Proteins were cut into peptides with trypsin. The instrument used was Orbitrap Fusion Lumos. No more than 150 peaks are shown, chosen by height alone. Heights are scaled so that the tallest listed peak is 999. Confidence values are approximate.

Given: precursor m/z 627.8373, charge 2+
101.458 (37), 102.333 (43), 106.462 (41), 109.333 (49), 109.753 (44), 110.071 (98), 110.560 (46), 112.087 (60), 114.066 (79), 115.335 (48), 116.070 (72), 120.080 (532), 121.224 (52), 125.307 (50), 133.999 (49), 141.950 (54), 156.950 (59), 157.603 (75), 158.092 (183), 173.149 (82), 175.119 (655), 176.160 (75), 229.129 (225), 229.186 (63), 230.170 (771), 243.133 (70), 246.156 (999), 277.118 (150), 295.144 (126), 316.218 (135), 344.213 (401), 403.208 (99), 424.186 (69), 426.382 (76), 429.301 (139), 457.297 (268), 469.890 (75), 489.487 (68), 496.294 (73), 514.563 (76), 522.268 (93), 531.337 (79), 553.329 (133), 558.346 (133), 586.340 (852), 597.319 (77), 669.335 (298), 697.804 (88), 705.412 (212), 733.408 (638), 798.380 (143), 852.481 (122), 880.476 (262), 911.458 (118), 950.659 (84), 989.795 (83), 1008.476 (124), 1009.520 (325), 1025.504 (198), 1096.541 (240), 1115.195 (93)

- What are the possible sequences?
  #1 [TMT6plex]-NLEEFFAR | high
#2 [TMT6plex]-NLEFEFAR | very low
These differ by one swap of neighbours.

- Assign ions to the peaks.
  m/z 175.119: y1
m/z 246.156: y2
m/z 669.335: y5
m/z 798.380: y6
m/z 911.458: y7
m/z 344.213: b1
m/z 457.297: b2
m/z 586.340: b3
m/z 1009.520: b6
m/z 158.092: y1-17
m/z 229.129: y2-17
m/z 316.218: a1
m/z 429.301: a2
m/z 558.346: a3
m/z 243.133: internal-LE
m/z 277.118: internal-EF
m/z 295.144: internal-FF
m/z 424.186: internal-EFF
m/z 112.087: imm R-17
m/z 120.080: imm F
m/z 230.170: cleaved tag